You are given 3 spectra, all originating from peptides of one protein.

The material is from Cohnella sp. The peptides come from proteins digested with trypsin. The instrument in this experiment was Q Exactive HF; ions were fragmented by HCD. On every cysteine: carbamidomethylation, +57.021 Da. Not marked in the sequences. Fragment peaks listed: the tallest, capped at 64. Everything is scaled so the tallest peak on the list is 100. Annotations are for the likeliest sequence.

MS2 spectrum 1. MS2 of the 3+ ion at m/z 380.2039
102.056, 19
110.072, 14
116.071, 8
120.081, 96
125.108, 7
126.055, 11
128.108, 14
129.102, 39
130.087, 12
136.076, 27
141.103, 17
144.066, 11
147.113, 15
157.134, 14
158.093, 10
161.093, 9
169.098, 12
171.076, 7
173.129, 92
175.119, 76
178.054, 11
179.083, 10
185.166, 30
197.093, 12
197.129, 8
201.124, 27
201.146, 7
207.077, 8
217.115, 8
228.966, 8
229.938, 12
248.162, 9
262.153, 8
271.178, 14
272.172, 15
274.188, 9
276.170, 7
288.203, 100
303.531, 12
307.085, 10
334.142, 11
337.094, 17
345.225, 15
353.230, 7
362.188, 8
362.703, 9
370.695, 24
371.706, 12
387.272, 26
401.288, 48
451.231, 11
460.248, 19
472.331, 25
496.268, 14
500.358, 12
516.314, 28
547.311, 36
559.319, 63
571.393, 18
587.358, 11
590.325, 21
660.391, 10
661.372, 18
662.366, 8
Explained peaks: 102.056 is Imm-E, 120.081 is Imm-F, 158.093 is y1-NH3, 175.119 is y1, 201.146 is y3^2+, 271.178 is y2-NH3, 276.170 is b2, 288.203 is y2, 334.142 is b5^2+, 401.288 is y3, 472.331 is y4, 496.268 is y8^2+, 587.358 is y5
Top candidate: FKM[Oxidation]EDAILR (confidence 99%)

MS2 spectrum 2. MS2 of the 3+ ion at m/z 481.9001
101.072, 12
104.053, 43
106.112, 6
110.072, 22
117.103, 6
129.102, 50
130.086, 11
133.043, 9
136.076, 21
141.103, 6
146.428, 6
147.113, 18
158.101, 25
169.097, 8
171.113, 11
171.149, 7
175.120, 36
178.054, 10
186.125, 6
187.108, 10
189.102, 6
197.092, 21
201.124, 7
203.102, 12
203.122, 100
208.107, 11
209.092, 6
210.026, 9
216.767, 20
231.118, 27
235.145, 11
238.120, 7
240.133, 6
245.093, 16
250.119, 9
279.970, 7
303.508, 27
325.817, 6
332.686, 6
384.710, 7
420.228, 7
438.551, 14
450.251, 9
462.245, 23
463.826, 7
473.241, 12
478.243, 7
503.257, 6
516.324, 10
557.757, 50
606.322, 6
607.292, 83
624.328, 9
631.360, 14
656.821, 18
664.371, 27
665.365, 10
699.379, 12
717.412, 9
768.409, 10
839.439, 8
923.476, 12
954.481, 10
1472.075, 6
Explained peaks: 104.053 is Imm-M, 110.072 is Imm-H, 133.043 is Imm-C(cam), 175.120 is y1, 203.122 is a2, 231.118 is b2, 384.710 is y6^2+, 420.228 is y7^2+, 516.324 is y4, 557.757 is y9^2+, 607.292 is y10^2+, 631.360 is y5, 656.821 is y11^2+, 768.409 is y6, 839.439 is y7, 954.481 is y8
Top candidate: MVVCDAHDNVKR (confidence 99%)

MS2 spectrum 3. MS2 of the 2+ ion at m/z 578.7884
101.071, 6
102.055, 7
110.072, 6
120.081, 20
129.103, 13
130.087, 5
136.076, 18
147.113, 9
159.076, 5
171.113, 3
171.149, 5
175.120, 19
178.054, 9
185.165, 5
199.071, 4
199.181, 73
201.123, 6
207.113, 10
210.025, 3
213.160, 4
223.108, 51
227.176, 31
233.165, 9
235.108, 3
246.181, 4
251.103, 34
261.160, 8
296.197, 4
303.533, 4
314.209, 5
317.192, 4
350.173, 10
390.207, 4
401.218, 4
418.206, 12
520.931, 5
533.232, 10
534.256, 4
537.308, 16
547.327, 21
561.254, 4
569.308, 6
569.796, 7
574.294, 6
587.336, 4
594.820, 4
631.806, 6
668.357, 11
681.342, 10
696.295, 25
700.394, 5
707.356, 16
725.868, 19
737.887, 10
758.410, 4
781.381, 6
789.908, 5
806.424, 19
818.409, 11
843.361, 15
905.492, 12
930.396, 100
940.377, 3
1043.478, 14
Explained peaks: 102.055 is Imm-E, 120.081 is Imm-F, 136.076 is Imm-Y, 175.120 is y1, 199.181 is a2, 201.123 is int(LS), 207.113 is int(SF-CO), 227.176 is b2, 235.108 is int(SF), 296.197 is b3-H2O, 314.209 is b3, 418.206 is y3, 533.232 is y4, 696.295 is y5, 843.361 is y6, 930.396 is y7, 1043.478 is y8
Top candidate: ILSFYDNER (confidence 99%)

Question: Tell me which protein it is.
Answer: Anti-sigma F factor antagonist (spoIIAA, A0ABT6TF16, Cohnella hashimotonis).

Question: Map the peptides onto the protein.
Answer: FKMEDAILR (32-40), MVVCDAHDNVKR (78-89), ILSFYDNER (99-107).

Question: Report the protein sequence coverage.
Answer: covered=30; length=117 residues; coverage=26%